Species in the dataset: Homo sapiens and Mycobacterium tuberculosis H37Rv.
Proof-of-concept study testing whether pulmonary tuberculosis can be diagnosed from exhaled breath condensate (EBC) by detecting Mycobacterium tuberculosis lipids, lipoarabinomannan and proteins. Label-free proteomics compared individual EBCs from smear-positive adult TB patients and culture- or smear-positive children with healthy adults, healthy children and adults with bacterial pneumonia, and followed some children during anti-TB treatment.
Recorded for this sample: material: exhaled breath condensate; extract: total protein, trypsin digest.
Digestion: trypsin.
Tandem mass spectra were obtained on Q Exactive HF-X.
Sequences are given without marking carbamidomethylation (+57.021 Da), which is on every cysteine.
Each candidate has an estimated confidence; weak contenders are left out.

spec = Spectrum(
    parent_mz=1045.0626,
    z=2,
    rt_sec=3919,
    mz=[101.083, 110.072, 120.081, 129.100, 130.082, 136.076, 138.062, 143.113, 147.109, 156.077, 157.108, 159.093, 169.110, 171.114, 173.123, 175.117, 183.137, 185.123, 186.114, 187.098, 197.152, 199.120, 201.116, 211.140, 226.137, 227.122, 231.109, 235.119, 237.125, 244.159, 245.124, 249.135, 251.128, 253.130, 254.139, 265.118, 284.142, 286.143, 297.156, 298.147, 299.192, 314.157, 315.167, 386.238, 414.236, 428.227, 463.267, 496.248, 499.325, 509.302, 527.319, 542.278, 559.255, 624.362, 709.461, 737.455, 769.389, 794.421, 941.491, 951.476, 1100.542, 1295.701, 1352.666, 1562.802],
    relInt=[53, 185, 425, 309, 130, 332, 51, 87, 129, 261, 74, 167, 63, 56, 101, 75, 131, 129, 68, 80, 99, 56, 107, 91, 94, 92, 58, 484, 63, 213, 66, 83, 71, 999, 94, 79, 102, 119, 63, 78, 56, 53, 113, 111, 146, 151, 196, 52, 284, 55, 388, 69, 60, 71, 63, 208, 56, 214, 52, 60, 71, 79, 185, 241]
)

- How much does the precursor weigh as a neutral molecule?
  Using (m/z − 1.00728) × 2, the mass is 2088.111 Da.

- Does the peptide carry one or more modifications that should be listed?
  No, none to report.

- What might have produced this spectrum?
  KGEVLPLPEANFPSFPLPH - 0.99

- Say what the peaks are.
  110.072	imm(H)
120.081	imm(F)
156.077	y1
235.119	y2-H2O
253.130	y2
286.143	GEV internal
297.156	b3-H2O
315.167	b3
386.238	a4
414.236	b4
463.267	y4
499.325	a5
527.319	b5
559.255	PEANF internal
709.461	a7
737.455	b7
794.421	y7
941.491	y8
1295.701	b12
1352.666	y12
1562.802	y14

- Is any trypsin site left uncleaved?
  The number of missed sites is 1: after K1.

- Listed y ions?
  y1, y2, y4, y7, y8, y12 and y14.